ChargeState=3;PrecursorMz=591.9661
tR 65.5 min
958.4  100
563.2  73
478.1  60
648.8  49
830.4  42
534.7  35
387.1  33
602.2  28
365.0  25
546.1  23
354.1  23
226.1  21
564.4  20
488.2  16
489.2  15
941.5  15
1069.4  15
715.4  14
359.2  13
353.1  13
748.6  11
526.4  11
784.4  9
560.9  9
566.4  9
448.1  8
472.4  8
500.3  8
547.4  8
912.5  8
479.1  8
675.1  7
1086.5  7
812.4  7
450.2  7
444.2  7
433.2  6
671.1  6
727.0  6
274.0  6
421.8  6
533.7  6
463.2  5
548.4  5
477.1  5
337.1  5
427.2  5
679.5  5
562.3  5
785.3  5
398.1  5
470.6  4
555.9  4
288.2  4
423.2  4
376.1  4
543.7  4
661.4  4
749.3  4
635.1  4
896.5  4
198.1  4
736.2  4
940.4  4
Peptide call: GFC(cam)LIPQQS(fo)INEAIR (fairly high)
Precursor error: -6.5 ppm
Explained intensity: 56%
Cleavages seen: 10 of 14
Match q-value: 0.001
Measured neutral mass: 1772.876 Da
Peak labels: 288.2 [y_2], 337.1 [a_3], 359.2 [y_3], 365.0 [b_3], 478.1 [b_4], 479.1 [b_4 isotope], 488.2 [y_4], 534.7 [y_9-H2O++], 543.7 [y_9++], 563.2 [a_5], 602.2 [y_5], 648.8 [y_11++], 715.4 [y_6], 830.4 [y_7], 940.4 [y_8-H2O], 958.4 [y_8], 1069.4 [y_9-NH3], 1086.5 [y_9]

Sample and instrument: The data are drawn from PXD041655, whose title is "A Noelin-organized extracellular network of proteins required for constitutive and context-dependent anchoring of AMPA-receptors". Species in the dataset: Mus musculus and Rattus norvegicus. The sample: method: Orbitrap Elite, nanoLC-MS/MS, CID top-10, positive; genotype: wild type; treatment: affinity purification with anti-His-tag antibody. Cleaved with trypsin. Peptides were fragmented with CID. Fragment masses are of low resolution, good to about 0.5 m/z.